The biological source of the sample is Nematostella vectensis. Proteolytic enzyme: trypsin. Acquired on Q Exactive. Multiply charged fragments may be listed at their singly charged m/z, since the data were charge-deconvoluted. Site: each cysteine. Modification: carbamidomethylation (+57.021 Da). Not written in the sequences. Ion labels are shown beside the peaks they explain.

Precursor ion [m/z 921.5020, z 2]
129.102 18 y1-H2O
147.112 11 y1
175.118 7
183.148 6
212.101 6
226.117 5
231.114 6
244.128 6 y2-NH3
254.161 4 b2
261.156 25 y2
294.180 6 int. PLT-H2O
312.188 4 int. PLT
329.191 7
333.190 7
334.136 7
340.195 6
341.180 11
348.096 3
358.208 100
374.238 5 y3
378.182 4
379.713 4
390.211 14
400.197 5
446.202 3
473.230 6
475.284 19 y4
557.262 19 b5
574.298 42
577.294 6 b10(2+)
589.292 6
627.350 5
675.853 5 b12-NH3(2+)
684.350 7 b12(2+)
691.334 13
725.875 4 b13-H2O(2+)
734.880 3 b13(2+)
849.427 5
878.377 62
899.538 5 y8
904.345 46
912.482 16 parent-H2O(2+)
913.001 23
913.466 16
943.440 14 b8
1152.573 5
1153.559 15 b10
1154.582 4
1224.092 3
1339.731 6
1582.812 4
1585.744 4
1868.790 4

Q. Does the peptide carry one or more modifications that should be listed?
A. Negative.

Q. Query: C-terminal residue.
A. K, lysine.

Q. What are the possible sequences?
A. RPTSDKEEPLTLTLNK
Confidence: near certain, 99%
Runners-up: none close